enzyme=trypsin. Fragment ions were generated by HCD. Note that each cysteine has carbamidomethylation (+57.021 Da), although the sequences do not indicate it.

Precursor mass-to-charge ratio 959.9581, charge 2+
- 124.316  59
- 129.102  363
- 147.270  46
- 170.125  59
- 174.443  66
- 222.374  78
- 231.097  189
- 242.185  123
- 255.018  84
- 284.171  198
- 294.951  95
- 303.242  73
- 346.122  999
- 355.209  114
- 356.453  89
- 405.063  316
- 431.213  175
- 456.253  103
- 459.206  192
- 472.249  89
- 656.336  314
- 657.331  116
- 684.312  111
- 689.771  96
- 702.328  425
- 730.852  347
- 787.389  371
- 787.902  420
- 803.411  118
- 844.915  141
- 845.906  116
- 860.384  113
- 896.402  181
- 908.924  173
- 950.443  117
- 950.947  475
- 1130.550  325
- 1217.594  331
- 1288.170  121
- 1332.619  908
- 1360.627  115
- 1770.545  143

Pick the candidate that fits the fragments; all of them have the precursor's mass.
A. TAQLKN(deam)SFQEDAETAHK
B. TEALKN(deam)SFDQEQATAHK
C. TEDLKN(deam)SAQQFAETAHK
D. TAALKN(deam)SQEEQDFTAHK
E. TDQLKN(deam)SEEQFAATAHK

C, namely TEDLKN(deam)SAQQFAETAHK.

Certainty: firm, 99%
Fragment assignments:
284.171: y2
355.209: y3
456.253: y4
656.336: y6
803.411: y7
1130.550: y10
1217.594: y11
1332.619: y12
730.852: y13++
787.389: y14++
844.915: y15++
231.097: b2
346.122: b3
459.206: b4
702.328: b6
860.384: b8
129.102: y1-H2O
684.312: b6-H2O
431.213: a4
950.947: precursor-H2O++
242.185: int. LK